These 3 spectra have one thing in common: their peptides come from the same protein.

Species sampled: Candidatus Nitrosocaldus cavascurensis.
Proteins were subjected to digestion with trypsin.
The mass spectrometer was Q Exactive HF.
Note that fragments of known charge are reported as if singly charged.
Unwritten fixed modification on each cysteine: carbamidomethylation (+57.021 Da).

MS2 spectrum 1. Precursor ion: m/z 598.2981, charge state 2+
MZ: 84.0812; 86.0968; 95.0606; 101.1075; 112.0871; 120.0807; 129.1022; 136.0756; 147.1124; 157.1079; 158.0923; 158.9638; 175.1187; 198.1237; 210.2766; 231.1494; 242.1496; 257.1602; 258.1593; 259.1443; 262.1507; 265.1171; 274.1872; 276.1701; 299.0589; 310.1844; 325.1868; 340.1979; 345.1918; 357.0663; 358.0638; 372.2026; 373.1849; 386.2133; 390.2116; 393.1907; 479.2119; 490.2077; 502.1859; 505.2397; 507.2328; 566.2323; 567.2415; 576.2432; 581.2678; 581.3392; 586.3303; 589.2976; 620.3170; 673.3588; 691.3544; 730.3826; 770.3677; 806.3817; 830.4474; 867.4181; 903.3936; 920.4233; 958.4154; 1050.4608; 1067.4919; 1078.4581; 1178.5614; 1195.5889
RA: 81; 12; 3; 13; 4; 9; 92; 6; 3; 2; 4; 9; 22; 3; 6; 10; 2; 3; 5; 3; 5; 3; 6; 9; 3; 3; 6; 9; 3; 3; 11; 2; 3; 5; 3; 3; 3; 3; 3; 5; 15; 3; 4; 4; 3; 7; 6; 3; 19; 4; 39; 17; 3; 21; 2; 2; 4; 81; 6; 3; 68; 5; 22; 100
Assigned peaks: 1195.59 -> precursor | 84.08 -> imm K-NH3 | 920.42 -> y(8) | 1067.49 -> y(9) | 691.35 -> y(6) | 175.12 -> y(1) | 806.38 -> y(7) | 620.32 -> y(5) | 507.23 -> y(4) | 101.11 -> a(1) | 86.10 -> imm L/I | 276.17 -> b(2) | 120.08 -> imm F | 505.24 -> b(4) | 262.15 -> y(2) | 258.16 -> b(2)-H2O | 158.09 -> y(1)-NH3 | 112.09 -> imm R-NH3 | 903.39 -> y(8)-NH3 | 490.21 -> y(4)-NH3 | 259.14 -> b(2)-NH3 | 589.30 -> precursor-H2O++ | 373.18 -> b(3)-NH3 | 390.21 -> b(3) | 393.19 -> y(3) | 1050.46 -> y(9)-NH3 | 157.11 -> y(1)-H2O | 372.20 -> b(3)-H2O
Peptide: KFNDAINMSR 0.99

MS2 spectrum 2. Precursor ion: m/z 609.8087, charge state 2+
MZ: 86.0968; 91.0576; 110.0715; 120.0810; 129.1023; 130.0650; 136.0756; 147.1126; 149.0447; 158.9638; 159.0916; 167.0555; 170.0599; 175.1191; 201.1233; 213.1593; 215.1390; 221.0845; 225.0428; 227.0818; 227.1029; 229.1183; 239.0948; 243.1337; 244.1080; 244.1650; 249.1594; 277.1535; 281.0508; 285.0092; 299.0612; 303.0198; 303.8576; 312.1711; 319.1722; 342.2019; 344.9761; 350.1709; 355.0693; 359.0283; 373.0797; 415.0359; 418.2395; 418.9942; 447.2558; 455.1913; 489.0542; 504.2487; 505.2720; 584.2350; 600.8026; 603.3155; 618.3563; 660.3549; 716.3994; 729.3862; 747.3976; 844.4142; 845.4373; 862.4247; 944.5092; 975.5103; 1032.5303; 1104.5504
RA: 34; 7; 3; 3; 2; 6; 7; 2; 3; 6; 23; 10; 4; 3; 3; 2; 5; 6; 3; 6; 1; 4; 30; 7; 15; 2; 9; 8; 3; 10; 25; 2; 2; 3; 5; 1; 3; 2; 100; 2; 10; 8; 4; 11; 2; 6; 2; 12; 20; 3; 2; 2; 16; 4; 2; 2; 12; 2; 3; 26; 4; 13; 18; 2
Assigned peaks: 86.10 -> imm L/I | 862.42 -> y(8) | 159.09 -> imm W | 505.27 -> y(5) | 1032.53 -> y(10) | 618.36 -> y(6) | 244.11 -> b(2) | 975.51 -> y(9) | 747.40 -> y(7) | 319.17 -> y(3) | 418.24 -> y(4) | 175.12 -> y(1) | 729.39 -> y(7)-H2O | 600.80 -> precursor-H2O++ | 844.41 -> y(8)-H2O
Peptide: WGIDELSVSGR 0.99

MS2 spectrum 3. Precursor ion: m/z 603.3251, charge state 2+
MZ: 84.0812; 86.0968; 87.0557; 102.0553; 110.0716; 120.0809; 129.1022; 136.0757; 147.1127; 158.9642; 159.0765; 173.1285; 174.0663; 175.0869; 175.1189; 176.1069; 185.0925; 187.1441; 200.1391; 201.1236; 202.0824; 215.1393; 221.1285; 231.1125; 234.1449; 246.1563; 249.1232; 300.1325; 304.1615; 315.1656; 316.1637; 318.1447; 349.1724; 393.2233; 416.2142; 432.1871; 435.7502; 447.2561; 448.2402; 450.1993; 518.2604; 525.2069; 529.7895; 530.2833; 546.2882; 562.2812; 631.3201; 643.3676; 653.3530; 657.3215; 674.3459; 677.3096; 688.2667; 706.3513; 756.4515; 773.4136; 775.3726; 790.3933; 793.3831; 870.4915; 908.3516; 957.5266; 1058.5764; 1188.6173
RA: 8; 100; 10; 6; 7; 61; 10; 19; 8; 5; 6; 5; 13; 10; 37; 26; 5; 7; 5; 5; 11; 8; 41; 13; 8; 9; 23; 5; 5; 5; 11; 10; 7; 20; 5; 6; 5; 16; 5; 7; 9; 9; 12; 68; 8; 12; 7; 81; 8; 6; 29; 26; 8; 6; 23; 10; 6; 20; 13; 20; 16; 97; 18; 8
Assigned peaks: 86.10 -> imm L/I | 957.53 -> y(8) | 643.37 -> y(5) | 530.28 -> y(4) | 120.08 -> imm F | 221.13 -> a(2) | 175.12 -> y(1) | 756.45 -> y(6) | 249.12 -> b(2) | 393.22 -> y(3) | 870.49 -> y(7) | 1058.58 -> y(9) | 231.11 -> b(2)-H2O | 529.79 -> y(9)++ | 202.08 -> internal-SN | 87.06 -> imm N | 318.14 -> b(3)-H2O | 246.16 -> y(2) | 110.07 -> imm H | 450.20 -> b(4) | 432.19 -> b(4)-H2O | 416.21 -> internal-TSNI | 435.75 -> y(7)++ | 315.17 -> internal-SNI
Peptide: FTSNILHFAR 0.99

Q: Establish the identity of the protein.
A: Putative adhesin (NCAV_1344, A0A2K5AS86).

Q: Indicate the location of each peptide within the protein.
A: FTSNILHFAR (96-105), KFNDAINMSR (416-425), WGIDELSVSGR (547-557).

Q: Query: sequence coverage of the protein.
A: Of the 1032 residues in the protein, the peptides cover 31, or 3%.